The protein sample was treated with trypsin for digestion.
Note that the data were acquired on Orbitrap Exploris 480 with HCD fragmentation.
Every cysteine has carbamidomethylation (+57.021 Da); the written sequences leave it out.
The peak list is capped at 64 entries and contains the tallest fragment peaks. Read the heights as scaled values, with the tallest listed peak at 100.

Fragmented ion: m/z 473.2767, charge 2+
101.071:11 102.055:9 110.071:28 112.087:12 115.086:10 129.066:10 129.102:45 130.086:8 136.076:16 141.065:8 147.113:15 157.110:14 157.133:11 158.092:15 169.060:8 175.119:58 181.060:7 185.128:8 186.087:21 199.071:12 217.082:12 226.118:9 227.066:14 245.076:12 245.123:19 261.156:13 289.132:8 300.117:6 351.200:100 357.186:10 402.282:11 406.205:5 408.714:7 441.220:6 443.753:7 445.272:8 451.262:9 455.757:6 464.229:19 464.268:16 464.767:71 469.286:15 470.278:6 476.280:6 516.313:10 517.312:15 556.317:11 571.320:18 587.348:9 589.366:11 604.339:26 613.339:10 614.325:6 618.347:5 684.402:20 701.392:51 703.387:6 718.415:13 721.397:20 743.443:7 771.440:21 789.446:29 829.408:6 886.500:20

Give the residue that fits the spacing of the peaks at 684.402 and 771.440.
Taking the difference yields 87.038, in agreement with serine (S), residue mass 87.032.

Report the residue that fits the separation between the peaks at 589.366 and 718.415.
The gap comes to 129.049. The residue that fits is glutamate (E), residue mass 129.043.

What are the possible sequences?
RAELTISR
Chance of being right: 99%

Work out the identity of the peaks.
351.200 (y(6)-NH3++); 464.767 (p-NH3++); 175.119 (y(1)+); 701.392 (y(6)-NH3+); 789.446 (y(7)+); 771.440 (b(7)+); 684.402 (b(6)+); 245.123 (y(2)-NH3+); 571.320 (b(5)+); 464.268 (p-H2O++); 158.092 (y(1)-NH3+); 157.110 (y(1)-H2O+); 718.415 (y(6)+); 112.087 (Imm-R-NH3); 589.366 (y(5)+); 357.186 (b(3)+); 102.055 (Imm-E); 743.443 (a(7)+); 476.280 (y(4)+); 470.278 (b(4)+)

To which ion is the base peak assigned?
m/z 351.200 is assigned as y(6)-NH3++, that is, the last 6 residues (ELTISR), charge 2+ after loss of ammonia.

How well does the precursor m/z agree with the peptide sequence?
A theoretical m/z of 473.2774 puts the error at -1.6 ppm.

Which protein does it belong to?
Leucine--tRNA ligase 2 (leuS2, Q1MA25, Rhizobium johnstonii), residues 828 to 835 (not unique: other genes encoding it, 1).

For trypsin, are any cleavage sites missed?
Yes: after R1 (1 in all).